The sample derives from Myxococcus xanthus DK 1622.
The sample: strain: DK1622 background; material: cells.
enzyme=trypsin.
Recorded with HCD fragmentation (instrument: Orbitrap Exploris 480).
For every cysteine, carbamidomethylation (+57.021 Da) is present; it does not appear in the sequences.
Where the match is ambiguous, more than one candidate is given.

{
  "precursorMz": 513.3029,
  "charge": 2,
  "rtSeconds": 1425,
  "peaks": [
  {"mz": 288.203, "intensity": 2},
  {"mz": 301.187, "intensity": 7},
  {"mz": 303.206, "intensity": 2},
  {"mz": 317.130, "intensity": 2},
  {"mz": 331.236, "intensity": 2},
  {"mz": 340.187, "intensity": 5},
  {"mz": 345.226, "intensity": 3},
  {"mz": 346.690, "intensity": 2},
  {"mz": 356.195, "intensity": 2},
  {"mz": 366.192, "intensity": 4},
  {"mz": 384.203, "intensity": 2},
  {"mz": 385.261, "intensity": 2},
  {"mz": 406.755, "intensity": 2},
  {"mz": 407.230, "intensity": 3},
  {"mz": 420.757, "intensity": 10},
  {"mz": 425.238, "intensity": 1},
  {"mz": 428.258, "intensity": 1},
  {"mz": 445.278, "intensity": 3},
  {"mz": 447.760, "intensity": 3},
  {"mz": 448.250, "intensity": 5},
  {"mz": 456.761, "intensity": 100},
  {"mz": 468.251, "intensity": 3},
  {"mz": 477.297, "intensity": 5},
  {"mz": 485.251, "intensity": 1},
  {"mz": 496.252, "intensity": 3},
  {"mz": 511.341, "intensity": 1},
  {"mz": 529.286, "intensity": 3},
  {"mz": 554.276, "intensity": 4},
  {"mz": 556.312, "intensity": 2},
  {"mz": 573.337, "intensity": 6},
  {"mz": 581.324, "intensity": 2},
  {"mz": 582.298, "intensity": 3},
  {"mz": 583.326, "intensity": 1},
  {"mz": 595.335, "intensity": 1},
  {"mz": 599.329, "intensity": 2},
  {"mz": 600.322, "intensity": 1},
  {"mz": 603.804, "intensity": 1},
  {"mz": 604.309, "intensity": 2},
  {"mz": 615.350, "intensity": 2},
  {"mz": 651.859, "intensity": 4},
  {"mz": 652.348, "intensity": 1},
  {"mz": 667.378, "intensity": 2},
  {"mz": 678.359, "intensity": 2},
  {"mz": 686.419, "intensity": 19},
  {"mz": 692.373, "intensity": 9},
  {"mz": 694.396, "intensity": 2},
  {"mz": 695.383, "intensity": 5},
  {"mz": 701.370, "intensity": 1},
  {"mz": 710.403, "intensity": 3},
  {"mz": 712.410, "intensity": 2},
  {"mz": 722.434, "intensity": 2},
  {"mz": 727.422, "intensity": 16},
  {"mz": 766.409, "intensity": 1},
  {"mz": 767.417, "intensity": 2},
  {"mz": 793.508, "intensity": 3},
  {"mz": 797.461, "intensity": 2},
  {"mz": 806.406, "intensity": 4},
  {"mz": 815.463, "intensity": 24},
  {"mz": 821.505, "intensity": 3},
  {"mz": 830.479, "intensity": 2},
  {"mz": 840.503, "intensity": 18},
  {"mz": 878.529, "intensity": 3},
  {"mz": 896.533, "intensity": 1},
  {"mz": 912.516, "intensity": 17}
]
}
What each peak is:
mz,ion
331.236,y3
340.187,b3
356.195,LQN internal
445.278,y4
447.760,y8-H2O²⁺
448.250,y8-NH3²⁺
456.761,y8²⁺
556.312,y5-NH3
573.337,y5
581.324,b5
686.419,y6
797.461,y7-H2O
815.463,y7
912.516,y8
ID: LPELQNLAK
Chance of being right: 0.99
Modified residues: none
Chemical formula: C46H80N12O14
Intensity explained: 54%
Bond coverage: 6 of 8
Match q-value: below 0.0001
Protein match: Chromosome-partitioning protein ParB (parB, Q1CVJ4)
Protein's organism: Myxococcus xanthus
Order not shown by the fragments: L7-K9